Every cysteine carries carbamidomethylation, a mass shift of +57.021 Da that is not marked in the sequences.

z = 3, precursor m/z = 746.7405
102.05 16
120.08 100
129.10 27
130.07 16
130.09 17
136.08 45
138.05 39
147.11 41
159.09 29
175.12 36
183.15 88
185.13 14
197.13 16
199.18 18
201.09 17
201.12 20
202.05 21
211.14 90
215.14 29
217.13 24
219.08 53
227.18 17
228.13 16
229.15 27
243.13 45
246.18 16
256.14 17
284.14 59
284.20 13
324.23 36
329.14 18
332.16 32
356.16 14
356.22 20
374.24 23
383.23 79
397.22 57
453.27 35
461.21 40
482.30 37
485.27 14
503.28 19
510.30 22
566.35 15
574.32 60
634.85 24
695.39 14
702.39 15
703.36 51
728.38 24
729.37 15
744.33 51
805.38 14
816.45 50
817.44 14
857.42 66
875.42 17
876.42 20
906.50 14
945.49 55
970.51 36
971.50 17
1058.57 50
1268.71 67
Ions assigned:
147.11 y1 +K
246.18 y2 +V
374.24 y3 +Q
503.28 y4 +E
574.32 y5 +A
703.36 y6 +E
816.45 y7 +I
945.49 y8 +E
1058.57 y9 +L
1268.71 y11 +PL
634.85 y11(2+)
219.08 b2 +AM(+15.99)
332.16 b3 +L
461.21 b4 +E
744.33 b6 +PW
857.42 b7 +I
970.51 b8 +I
129.10 y1-18
130.09 y1-17
229.15 y2-17
485.27 y4-18
324.23 internal IIP
329.14 internal AEQ
397.22 internal PWI
453.27 internal PLLE
510.30 internal PWII
566.35 internal PLLEI
102.05 E immonium
159.09 W immonium
Rank 1: AM(+15.99)LEPWIIPLLEIEAEQVK [0.99]
PTMs: oxidation on M2
Molecular formula: C104H168N22O30S
Calculated monoisotopic mass: 2237.2017 Da
Backbone bonds with an ion: 15 of 18

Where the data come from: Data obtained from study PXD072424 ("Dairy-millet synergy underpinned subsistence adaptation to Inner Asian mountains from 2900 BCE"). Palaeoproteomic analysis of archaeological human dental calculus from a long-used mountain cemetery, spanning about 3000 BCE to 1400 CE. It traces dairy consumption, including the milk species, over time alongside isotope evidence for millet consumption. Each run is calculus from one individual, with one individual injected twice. Sample details: organism: Homo sapiens; material: dental calculus; extract: EDTA demineralization, FASP tryptic digest. Proteolytic enzyme: trypsin. The measurements were made on Q Exactive HF.